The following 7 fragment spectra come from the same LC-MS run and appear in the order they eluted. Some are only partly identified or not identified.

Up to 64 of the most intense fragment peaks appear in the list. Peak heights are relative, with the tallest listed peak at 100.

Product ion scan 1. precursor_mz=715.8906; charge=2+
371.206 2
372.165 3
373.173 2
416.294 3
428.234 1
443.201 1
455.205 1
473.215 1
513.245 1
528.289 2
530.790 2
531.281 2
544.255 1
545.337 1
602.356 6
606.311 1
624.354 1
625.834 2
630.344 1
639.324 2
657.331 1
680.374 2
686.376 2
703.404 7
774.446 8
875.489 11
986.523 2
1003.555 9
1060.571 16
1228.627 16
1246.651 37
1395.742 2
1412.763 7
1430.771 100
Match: AIWGQTATGELKR
Confidence: almost certain
Observed mass: 1429.767 Da; Residues whose order the peaks leave open: L11-R13
Interpreted peaks:
371.206 2 b3
372.165 3 int WGQ
373.173 2 unassigned
416.294 3 y3
428.234 1 b4
443.201 1 unassigned
455.205 1 unassigned
473.215 1 int WGQT
513.245 1 unassigned
528.289 2 unassigned
530.790 2 y10++
531.281 2 unassigned
544.255 1 unassigned
545.337 1 y4
602.356 6 y5
606.311 1 unassigned
624.354 1 unassigned
625.834 2 unassigned
630.344 1 unassigned
639.324 2 b6-H2O
657.331 1 b6
680.374 2 y12++
686.376 2 y6-NH3
703.404 7 y6
774.446 8 y7
875.489 11 y8
986.523 2 y9-NH3
1003.555 9 y9
1060.571 16 y10
1228.627 16 y11-H2O
1246.651 37 y11
1395.742 2 unassigned
1412.763 7 unassigned
1430.771 100 precursor

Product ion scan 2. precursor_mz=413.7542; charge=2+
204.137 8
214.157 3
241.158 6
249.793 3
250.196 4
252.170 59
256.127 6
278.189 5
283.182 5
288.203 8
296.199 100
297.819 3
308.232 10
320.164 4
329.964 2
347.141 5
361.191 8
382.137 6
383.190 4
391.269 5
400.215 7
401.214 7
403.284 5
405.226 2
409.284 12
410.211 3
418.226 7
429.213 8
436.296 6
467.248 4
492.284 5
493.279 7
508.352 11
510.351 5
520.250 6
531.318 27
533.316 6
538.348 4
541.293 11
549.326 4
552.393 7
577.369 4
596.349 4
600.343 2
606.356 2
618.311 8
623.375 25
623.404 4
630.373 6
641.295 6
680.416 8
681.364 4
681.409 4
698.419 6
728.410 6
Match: T[-18.0106]LVLVDGK
Confidence: highly likely
Observed mass: 825.494 Da; Residues whose order the peaks leave open: T1-L2, G7-K8
Interpreted peaks:
204.137 8 y2
214.157 3 unassigned
241.158 6 unassigned
249.793 3 unassigned
250.196 4 unassigned
252.170 59 unassigned
256.127 6 unassigned
278.189 5 b3-H2O
283.182 5 unassigned
288.203 8 unassigned
296.199 100 b3
297.819 3 unassigned
308.232 10 unassigned
320.164 4 unassigned
329.964 2 unassigned
347.141 5 unassigned
361.191 8 unassigned
382.137 6 unassigned
383.190 4 unassigned
391.269 5 b4-H2O
400.215 7 y4-H2O
401.214 7 unassigned
403.284 5 unassigned
405.226 2 unassigned
409.284 12 b4
410.211 3 unassigned
418.226 7 y4
429.213 8 unassigned
436.296 6 unassigned
467.248 4 unassigned
492.284 5 unassigned
493.279 7 unassigned
508.352 11 b5
510.351 5 unassigned
520.250 6 unassigned
531.318 27 y5
533.316 6 unassigned
538.348 4 unassigned
541.293 11 unassigned
549.326 4 unassigned
552.393 7 unassigned
577.369 4 unassigned
596.349 4 unassigned
600.343 2 unassigned
606.356 2 unassigned
618.311 8 unassigned
623.375 25 b6
623.404 4 unassigned
630.373 6 y6
641.295 6 unassigned
680.416 8 unassigned
681.364 4 unassigned
681.409 4 unassigned
698.419 6 unassigned
728.410 6 unassigned

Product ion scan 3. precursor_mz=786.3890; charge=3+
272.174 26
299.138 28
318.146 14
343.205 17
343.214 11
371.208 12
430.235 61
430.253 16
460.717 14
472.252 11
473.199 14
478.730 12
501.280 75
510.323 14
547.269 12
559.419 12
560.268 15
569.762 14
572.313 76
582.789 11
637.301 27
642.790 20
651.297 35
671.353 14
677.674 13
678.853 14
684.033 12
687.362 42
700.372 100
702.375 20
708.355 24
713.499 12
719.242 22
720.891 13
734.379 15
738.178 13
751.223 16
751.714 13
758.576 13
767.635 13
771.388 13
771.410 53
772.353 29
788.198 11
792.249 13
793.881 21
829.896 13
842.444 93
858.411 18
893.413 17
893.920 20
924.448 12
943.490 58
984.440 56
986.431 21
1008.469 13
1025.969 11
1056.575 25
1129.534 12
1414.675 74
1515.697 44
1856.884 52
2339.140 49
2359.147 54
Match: YYK[+57.0215]GSAQEPGYLTAAQAASAPR
Confidence: more likely than not
Observed mass: 2356.145 Da
Interpreted peaks:
272.174 26 y2
299.138 28 a2
318.146 14 int PGY
343.205 17 y3
343.214 11 unassigned
371.208 12 unassigned
430.235 61 y4
430.253 16 unassigned
460.717 14 unassigned
472.252 11 y10++
473.199 14 unassigned
478.730 12 unassigned
501.280 75 y5
510.323 14 unassigned
547.269 12 unassigned
559.419 12 unassigned
560.268 15 unassigned
569.762 14 b10++
572.313 76 y6
582.789 11 unassigned
637.301 27 unassigned
642.790 20 b11-NH3++
651.297 35 b11++
671.353 14 unassigned
677.674 13 y20+++
678.853 14 y14-NH3++
684.033 12 unassigned
687.362 42 y14++
700.372 100 y7
702.375 20 unassigned
708.355 24 unassigned
713.499 12 unassigned
719.242 22 unassigned
720.891 13 unassigned
734.379 15 unassigned
738.178 13 unassigned
751.223 16 unassigned
751.714 13 unassigned
758.576 13 unassigned
767.635 13 unassigned
771.388 13 unassigned
771.410 53 y8
772.353 29 unassigned
788.198 11 unassigned
792.249 13 unassigned
793.881 21 b14++
829.896 13 unassigned
842.444 93 y9
858.411 18 unassigned
893.413 17 b16++
893.920 20 b16++ isotope
924.448 12 unassigned
943.490 58 y10
984.440 56 b8
986.431 21 unassigned
1008.469 13 unassigned
1025.969 11 unassigned
1056.575 25 y11
1129.534 12 unassigned
1414.675 74 b12
1515.697 44 b13
1856.884 52 b17
2339.140 49 unassigned
2359.147 54 unassigned

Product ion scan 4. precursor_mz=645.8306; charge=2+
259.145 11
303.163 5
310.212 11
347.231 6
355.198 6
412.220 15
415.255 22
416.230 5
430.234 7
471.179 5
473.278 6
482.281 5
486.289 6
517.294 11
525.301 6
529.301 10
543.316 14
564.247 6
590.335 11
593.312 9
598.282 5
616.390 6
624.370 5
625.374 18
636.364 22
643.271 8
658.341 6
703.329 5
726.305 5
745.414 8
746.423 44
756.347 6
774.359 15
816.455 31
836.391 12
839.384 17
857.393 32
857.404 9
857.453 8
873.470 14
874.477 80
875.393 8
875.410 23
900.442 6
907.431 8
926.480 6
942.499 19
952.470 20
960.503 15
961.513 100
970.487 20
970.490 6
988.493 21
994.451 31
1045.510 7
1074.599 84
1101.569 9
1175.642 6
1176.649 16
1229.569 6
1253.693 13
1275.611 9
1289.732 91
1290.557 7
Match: ITSADQSATLIGN
Confidence: highly likely
Observed mass: 1289.647 Da; Residues whose order the peaks leave open: I1-S7, G12-N13
Interpreted peaks:
259.145 11 unassigned
303.163 5 y3
310.212 11 unassigned
347.231 6 unassigned
355.198 6 b4-H2O
412.220 15 unassigned
415.255 22 unassigned
416.230 5 unassigned
430.234 7 unassigned
471.179 5 unassigned
473.278 6 unassigned
482.281 5 unassigned
486.289 6 unassigned
517.294 11 y5
525.301 6 unassigned
529.301 10 unassigned
543.316 14 unassigned
564.247 6 unassigned
590.335 11 unassigned
593.312 9 unassigned
598.282 5 b6-H2O
616.390 6 unassigned
624.370 5 unassigned
625.374 18 unassigned
636.364 22 unassigned
643.271 8 unassigned
658.341 6 y7-NH3
703.329 5 b7
726.305 5 unassigned
745.414 8 unassigned
746.423 44 unassigned
756.347 6 b8-H2O
774.359 15 b8
816.455 31 unassigned
836.391 12 unassigned
839.384 17 unassigned
857.393 32 unassigned
857.404 9 b9-H2O
857.453 8 unassigned
873.470 14 unassigned
874.477 80 unassigned
875.393 8 unassigned
875.410 23 b9
900.442 6 y9-H2O
907.431 8 unassigned
926.480 6 unassigned
942.499 19 unassigned
952.470 20 unassigned
960.503 15 unassigned
961.513 100 unassigned
970.487 20 b10-H2O
970.490 6 unassigned
988.493 21 b10
994.451 31 unassigned
1045.510 7 unassigned
1074.599 84 unassigned
1101.569 9 b11
1175.642 6 unassigned
1176.649 16 unassigned
1229.569 6 unassigned
1253.693 13 unassigned
1275.611 9 unassigned
1289.732 91 unassigned
1290.557 7 unassigned

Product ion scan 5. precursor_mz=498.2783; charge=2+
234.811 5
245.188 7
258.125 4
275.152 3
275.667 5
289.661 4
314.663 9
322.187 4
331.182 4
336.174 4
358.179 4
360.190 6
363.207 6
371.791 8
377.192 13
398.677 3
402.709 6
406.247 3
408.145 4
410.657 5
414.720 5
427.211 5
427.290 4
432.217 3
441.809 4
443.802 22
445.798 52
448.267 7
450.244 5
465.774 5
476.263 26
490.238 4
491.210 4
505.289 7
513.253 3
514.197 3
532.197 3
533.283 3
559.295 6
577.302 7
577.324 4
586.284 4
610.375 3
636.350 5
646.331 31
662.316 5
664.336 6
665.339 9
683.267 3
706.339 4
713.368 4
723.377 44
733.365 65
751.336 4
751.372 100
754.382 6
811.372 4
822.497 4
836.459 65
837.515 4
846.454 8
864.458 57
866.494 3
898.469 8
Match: RYGVTSSLI
Confidence: almost certain
Observed mass: 994.542 Da; Residues whose order the peaks leave open: R1-G3
Interpreted peaks:
234.811 5 unassigned
245.188 7 y2
258.125 4 unassigned
275.152 3 unassigned
275.667 5 unassigned
289.661 4 unassigned
314.663 9 unassigned
322.187 4 unassigned
331.182 4 unassigned
336.174 4 unassigned
358.179 4 unassigned
360.190 6 unassigned
363.207 6 unassigned
371.791 8 unassigned
377.192 13 b3
398.677 3 unassigned
402.709 6 unassigned
406.247 3 unassigned
408.145 4 unassigned
410.657 5 unassigned
414.720 5 unassigned
427.211 5 unassigned
427.290 4 unassigned
432.217 3 unassigned
441.809 4 unassigned
443.802 22 unassigned
445.798 52 unassigned
448.267 7 a4
450.244 5 unassigned
465.774 5 unassigned
476.263 26 b4
490.238 4 unassigned
491.210 4 unassigned
505.289 7 unassigned
513.253 3 unassigned
514.197 3 unassigned
532.197 3 unassigned
533.283 3 unassigned
559.295 6 b5-H2O
577.302 7 b5
577.324 4 unassigned
586.284 4 unassigned
610.375 3 unassigned
636.350 5 a6
646.331 31 b6-H2O
662.316 5 unassigned
664.336 6 b6
665.339 9 unassigned
683.267 3 unassigned
706.339 4 unassigned
713.368 4 unassigned
723.377 44 a7
733.365 65 b7-H2O
751.336 4 unassigned
751.372 100 b7
754.382 6 unassigned
811.372 4 unassigned
822.497 4 unassigned
836.459 65 a8
837.515 4 unassigned
846.454 8 b8-H2O
864.458 57 b8
866.494 3 unassigned
898.469 8 unassigned

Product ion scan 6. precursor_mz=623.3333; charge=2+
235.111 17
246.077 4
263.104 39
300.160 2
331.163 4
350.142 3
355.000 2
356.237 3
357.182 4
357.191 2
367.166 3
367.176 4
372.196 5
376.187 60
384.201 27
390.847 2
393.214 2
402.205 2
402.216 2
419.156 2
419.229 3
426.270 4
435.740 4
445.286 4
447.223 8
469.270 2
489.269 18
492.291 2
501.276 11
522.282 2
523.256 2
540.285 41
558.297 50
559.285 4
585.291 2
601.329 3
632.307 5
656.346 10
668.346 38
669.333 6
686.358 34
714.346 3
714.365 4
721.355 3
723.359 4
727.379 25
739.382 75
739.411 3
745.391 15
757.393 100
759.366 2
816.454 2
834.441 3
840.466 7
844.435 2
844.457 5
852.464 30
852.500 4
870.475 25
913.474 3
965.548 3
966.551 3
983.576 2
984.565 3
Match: DFLIAQGVS[-18.0106]SAR
Confidence: about even
Competing matches: DFLIAQGVSS[-18.0106]AR - about even
Observed mass: 1244.652 Da
Interpreted peaks, assuming the first:
235.111 17 a2
246.077 4 unassigned
263.104 39 b2
300.160 2 unassigned
331.163 4 unassigned
350.142 3 unassigned
355.000 2 unassigned
356.237 3 unassigned
357.182 4 unassigned
357.191 2 unassigned
367.166 3 unassigned
367.176 4 unassigned
372.196 5 unassigned
376.187 60 b3
384.201 27 y4-H2O
390.847 2 unassigned
393.214 2 unassigned
402.205 2 y4
402.216 2 unassigned
419.156 2 unassigned
419.229 3 unassigned
426.270 4 int LIAQ
435.740 4 y9++
445.286 4 unassigned
447.223 8 unassigned
469.270 2 unassigned
489.269 18 b4
492.291 2 y10++
501.276 11 y5
522.282 2 unassigned
523.256 2 unassigned
540.285 41 y6-H2O
558.297 50 y6
559.285 4 unassigned
585.291 2 unassigned
601.329 3 unassigned
632.307 5 unassigned
656.346 10 unassigned
668.346 38 y7-H2O
669.333 6 y7-NH3
686.358 34 y7
714.346 3 unassigned
714.365 4 unassigned
721.355 3 unassigned
723.359 4 unassigned
727.379 25 b7-H2O
739.382 75 y8-H2O
739.411 3 unassigned
745.391 15 b7
757.393 100 y8
759.366 2 unassigned
816.454 2 a8
834.441 3 unassigned
840.466 7 unassigned
844.435 2 unassigned
844.457 5 b8
852.464 30 y9-H2O
852.500 4 unassigned
870.475 25 y9
913.474 3 b9
965.548 3 y10-H2O
966.551 3 y10-NH3
983.576 2 y10
984.565 3 unassigned

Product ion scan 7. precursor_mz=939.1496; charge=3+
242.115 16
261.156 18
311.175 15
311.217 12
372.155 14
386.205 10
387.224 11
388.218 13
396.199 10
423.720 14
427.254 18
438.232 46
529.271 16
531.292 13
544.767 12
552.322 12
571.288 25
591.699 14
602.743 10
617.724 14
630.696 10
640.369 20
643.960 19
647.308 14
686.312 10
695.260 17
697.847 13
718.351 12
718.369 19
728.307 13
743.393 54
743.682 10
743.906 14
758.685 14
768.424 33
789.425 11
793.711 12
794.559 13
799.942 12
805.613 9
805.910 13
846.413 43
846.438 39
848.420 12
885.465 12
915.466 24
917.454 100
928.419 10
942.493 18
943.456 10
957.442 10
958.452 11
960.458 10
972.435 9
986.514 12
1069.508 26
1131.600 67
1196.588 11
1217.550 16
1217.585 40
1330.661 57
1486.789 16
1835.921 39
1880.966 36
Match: FIVN[+0.9840]GSNINQEIPGSLTLAQFNANPR
Confidence: about even
Competing matches: FIVNGSN[+0.9840]INQEIPGSLTLAQFNANPR - less likely
Observed mass: 2814.427 Da
Interpreted peaks, assuming the first:
242.115 16 int PGS
261.156 18 b2
311.175 15 unassigned
311.217 12 unassigned
372.155 14 int NQE
386.205 10 unassigned
387.224 11 unassigned
388.218 13 unassigned
396.199 10 unassigned
423.720 14 y7++
427.254 18 unassigned
438.232 46 unassigned
529.271 16 unassigned
531.292 13 unassigned
544.767 12 unassigned
552.322 12 unassigned
571.288 25 y5
591.699 14 unassigned
602.743 10 unassigned
617.724 14 unassigned
630.696 10 unassigned
640.369 20 unassigned
643.960 19 unassigned
647.308 14 unassigned
686.312 10 unassigned
695.260 17 unassigned
697.847 13 unassigned
718.351 12 unassigned
718.369 19 y6
728.307 13 unassigned
743.393 54 y14++
743.682 10 unassigned
743.906 14 unassigned
758.685 14 unassigned
768.424 33 unassigned
789.425 11 unassigned
793.711 12 unassigned
794.559 13 unassigned
799.942 12 y15++
805.613 9 unassigned
805.910 13 unassigned
846.413 43 y7
846.438 39 b8
848.420 12 unassigned
885.465 12 unassigned
915.466 24 unassigned
917.454 100 y8
928.419 10 unassigned
942.493 18 unassigned
943.456 10 b9-NH3
957.442 10 unassigned
958.452 11 unassigned
960.458 10 unassigned
972.435 9 unassigned
986.514 12 unassigned
1069.508 26 unassigned
1131.600 67 y10
1196.588 11 unassigned
1217.550 16 unassigned
1217.585 40 b11
1330.661 57 b12
1486.789 16 unassigned
1835.921 39 unassigned
1880.966 36 b18-H2O

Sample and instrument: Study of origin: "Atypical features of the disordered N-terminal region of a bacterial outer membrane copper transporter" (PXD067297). Organism: Caulobacter vibrioides NA1000. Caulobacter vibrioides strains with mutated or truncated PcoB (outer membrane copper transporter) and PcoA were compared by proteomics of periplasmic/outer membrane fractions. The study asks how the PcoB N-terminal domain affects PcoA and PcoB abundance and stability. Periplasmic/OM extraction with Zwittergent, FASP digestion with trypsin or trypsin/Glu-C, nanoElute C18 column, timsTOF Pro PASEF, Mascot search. Conditions of this sample: strain: NA1000; medium: PYE. Cleaved with trypsin. Tandem mass spectra were obtained on timsTOF Pro.